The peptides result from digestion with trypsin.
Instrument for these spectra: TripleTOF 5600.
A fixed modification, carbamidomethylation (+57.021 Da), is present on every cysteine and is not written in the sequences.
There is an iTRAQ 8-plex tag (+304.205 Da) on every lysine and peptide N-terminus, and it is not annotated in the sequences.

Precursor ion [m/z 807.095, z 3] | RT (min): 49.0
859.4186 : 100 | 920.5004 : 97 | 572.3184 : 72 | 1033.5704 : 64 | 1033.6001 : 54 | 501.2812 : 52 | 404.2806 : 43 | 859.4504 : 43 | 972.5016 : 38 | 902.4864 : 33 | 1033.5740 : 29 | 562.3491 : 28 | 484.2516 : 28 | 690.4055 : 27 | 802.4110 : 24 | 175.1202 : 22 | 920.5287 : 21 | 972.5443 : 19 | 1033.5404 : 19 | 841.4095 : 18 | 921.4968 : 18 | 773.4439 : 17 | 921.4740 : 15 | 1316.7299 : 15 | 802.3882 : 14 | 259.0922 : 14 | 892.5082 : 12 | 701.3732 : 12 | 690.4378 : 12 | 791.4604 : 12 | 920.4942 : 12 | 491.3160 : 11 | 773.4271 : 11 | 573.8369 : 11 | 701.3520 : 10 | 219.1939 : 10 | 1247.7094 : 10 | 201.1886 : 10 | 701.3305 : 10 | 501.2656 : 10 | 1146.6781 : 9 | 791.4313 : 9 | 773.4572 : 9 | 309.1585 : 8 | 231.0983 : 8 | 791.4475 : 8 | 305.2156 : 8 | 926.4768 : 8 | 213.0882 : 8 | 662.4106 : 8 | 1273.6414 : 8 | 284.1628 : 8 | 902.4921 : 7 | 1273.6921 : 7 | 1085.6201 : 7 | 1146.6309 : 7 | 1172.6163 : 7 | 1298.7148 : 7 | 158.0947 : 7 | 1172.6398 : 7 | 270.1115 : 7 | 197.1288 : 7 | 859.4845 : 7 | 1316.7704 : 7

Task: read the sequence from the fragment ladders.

Neutral mass 2418.263 Da (precursor m/z 807.095, 3+).

y fragments, read from the C-terminus, starting with one water and one proton (19.018):
y1 175.1202: +156.1024 = R
y(n) 501.2812: +326.1610 = a gap, not read here
y(n) 572.3184: +71.0372 = A
y(n) 701.3520: +129.0336 = E
y(n) 802.4110: +101.0590 = T
y(n) 859.4186: +57.0076 = G
y(n) 972.5016: +113.0830 = L/I
y(n) 1172.6163: +200.1147 = a gap, perhaps L/I + S, or T + V
Remaining mass between the last y ion and MH+: 1246.65 = a gap, not read here

From the N-terminus, the b series, with one proton (1.007) as its origin:
b1 404.2806: +403.2733 = V with the terminal +304.21
b2 491.3160: +87.0354 = S
b3 562.3491: +71.0331 = A
b4 690.4055: +128.0564 = Q
b5 791.4604: +101.0549 = T
b6 920.5004: +129.0400 = E
b7 1033.5740: +113.0736 = L/I
b9 1247.7094: +214.1354 = a gap, perhaps L/I + T

The steps fix VSAQTEL{214.1354}{200.1147}LGTEA{326.1610}R, where a mass stands for residues that they leave open. Read L as L or I.

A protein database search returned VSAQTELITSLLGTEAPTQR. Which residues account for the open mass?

214.1354: IT, 214.132 by calculation
200.1147: SL, 200.116 by calculation
326.1610: PTQ, 326.159 by calculation
Peptide mass: 2418.327 Da (calculated).

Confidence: 99%
Explained peaks: 175.12 (y1) | 501.28 (y4) | 572.32 (y5) | 701.35 (y6) | 802.41 (y7) | 859.42 (y8) | 972.50 (y9) | 1085.62 (y10) | 1172.62 (y11) | 1273.69 (y12) | 404.28 (b1) | 491.32 (b2) | 562.35 (b3) | 690.41 (b4) | 791.46 (b5) | 920.50 (b6) | 1033.57 (b7) | 1146.68 (b8) | 1247.71 (b9) | 158.09 (y1-NH3) | 484.25 (y4-NH3) | 841.41 (y8-H2O) | 920.49 (y17-H2O^2) | 773.44 (b5-H2O) | 902.49 (b6-H2O) | 1316.73 (b10-H2O) | 662.41 (a4) | 892.51 (a6) | 213.09 (internal TE-H2O) | 231.10 (internal TE) | 305.22 (tag ion) | 921.50 (b6 13C)